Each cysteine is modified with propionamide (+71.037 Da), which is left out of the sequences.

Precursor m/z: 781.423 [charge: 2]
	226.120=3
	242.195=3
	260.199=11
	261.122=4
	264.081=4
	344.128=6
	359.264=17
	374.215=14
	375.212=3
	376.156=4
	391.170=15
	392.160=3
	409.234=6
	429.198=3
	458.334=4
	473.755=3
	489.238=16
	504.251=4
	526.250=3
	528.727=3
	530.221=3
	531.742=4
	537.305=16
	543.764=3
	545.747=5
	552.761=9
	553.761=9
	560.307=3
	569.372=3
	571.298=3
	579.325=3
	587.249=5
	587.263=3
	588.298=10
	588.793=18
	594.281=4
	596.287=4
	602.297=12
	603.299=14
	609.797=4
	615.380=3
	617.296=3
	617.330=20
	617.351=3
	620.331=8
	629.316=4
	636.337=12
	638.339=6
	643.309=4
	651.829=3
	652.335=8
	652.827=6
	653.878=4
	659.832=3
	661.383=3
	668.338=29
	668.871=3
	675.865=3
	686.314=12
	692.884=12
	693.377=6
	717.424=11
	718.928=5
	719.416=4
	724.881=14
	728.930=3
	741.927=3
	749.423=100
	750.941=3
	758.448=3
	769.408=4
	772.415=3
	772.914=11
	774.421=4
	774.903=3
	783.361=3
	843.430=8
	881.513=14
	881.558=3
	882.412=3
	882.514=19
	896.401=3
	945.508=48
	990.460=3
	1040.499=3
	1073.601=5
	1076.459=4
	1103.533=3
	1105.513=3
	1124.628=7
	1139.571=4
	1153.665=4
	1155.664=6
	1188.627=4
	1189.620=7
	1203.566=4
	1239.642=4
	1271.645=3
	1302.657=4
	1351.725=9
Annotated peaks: y2 260.199; y3 359.264; y4 458.334; y6 719.416; y8 945.508; y9 1073.601; y9++ 537.305; y10 1188.627; y11++ 668.338; y12++ 724.881; b3 374.215; b4 489.238; b5 617.330; b7 843.430; b8 990.460; b9++ 552.761; b10 1203.566; b10++ 602.297; b11 1302.657; b11++ 651.829; y8-CH4SO 881.513; y10-CH4SO 1124.628; y11-CH4SO++ 636.337; y11-NH3++ 659.832; y12-CH4SO++ 692.884; b10-CH4SO 1139.571; b11-NH3++ 643.309; b12-CH4SO 1351.725; precursor-CH4SO++ 749.423; precursor-H2O++ 772.415; precursor-NH3++ 772.914; int(LM(ox)D) 376.156; int(LM(ox)DK) 504.251; int(PEM(ox)NV) 587.249
Interpretation: ILM(ox)DKPEM(ox)NVVLK
Reliability: near certain, 99%
Elemental formula: C68H120N16O21S2
Theoretical neutral mass: 1560.8255 Da
Cleavages seen: 10 of 12
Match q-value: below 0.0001
From protein: Puromycin-sensitive aminopeptidase (NPEPPS, P55786)
Position in protein: 559-571
Organism: Homo sapiens
Measured neutral mass: 1560.831 Da
Order taken from the database: P6-E7, L12-K13

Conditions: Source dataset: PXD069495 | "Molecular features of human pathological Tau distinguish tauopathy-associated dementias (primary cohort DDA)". The material is from Homo sapiens. Protein digestion was performed with trypsin. For these measurements the instrument was timsTOF Pro.